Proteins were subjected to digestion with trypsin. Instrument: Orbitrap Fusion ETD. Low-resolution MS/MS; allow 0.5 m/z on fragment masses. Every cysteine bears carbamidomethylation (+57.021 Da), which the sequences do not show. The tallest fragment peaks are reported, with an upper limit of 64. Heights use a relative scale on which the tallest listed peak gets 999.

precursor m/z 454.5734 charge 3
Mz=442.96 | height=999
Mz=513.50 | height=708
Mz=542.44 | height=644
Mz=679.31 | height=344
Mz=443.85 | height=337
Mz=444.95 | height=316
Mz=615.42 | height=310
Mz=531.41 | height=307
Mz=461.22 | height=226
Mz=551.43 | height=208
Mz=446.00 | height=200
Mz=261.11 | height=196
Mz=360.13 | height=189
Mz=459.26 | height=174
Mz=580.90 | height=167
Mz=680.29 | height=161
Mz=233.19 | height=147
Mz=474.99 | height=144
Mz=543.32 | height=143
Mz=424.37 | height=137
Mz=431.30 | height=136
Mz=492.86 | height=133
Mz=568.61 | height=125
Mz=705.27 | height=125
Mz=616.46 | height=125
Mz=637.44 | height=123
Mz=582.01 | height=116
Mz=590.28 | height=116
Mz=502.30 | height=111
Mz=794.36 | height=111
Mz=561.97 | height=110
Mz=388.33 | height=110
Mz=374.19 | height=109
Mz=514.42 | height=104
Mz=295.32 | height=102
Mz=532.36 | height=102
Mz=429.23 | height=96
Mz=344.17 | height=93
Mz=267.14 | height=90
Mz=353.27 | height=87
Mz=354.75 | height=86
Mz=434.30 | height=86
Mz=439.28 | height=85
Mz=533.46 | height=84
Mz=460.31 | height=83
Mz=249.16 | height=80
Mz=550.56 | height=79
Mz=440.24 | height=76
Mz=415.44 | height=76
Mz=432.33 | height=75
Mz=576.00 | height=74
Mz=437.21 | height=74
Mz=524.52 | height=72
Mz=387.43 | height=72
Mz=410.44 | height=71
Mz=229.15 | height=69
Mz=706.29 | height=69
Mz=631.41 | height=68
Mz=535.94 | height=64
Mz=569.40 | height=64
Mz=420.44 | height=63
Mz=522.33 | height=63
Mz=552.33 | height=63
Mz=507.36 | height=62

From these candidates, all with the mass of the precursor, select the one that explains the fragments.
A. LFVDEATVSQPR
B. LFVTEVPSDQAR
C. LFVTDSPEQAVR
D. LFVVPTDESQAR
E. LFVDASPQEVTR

Option D, LFVVPTDESQAR.

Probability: 0.99
Assignments: {"229.15": "y2-NH3", "233.19": "a2", "261.11": "b2", "353.27": "y6^2", "360.13": "b3", "374.19": "y3", "431.30": "a4", "459.26": "b4", "461.22": "y4", "551.43": "y10^2", "590.28": "y5", "705.27": "y6", "706.29": "y6+i"}